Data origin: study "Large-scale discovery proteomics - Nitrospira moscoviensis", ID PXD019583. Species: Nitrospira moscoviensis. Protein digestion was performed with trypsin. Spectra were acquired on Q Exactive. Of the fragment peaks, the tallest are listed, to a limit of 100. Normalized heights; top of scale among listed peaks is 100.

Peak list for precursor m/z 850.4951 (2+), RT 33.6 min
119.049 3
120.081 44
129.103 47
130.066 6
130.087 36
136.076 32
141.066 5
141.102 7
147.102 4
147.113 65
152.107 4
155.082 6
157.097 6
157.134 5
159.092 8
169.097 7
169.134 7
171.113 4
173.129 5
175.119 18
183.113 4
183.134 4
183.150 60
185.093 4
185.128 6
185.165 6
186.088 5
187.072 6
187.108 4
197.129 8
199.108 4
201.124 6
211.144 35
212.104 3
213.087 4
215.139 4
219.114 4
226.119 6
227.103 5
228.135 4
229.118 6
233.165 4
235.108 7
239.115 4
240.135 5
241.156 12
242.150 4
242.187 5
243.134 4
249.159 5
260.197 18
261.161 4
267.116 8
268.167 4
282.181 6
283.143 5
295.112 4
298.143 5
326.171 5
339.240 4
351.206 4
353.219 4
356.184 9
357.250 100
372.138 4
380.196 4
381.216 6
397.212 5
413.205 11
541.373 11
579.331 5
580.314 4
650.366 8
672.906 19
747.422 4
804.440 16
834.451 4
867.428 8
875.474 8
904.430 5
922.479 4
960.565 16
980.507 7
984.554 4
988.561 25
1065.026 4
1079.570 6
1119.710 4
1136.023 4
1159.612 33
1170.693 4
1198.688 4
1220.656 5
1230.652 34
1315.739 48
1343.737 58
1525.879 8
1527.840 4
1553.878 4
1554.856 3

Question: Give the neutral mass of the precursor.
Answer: 1698.976 Da [(m/z − 1.00728) × 2].

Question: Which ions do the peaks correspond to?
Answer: 147.113 [y1], 260.197 [y2], 357.250 [y3], 960.565 [y9], 229.118 [b2], 1343.737 [b12], 1553.878 [b14], 129.103 [y1-H2O], 130.087 [y1-NH3], 242.187 [y2-H2O], 339.240 [y3-H2O], 201.124 [a2], 1315.739 [a12], 1525.879 [a14]

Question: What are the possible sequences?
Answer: EVRLEITMGKSVPLK, fairly confident, 85%; else EVLREITMGKSVPLK, doubtful, 5%
These differ by one swap of neighbours.

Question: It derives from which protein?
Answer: Uncharacterized protein (NITMOv2_1180, A0A0K2G9G2), residues 122 to 136.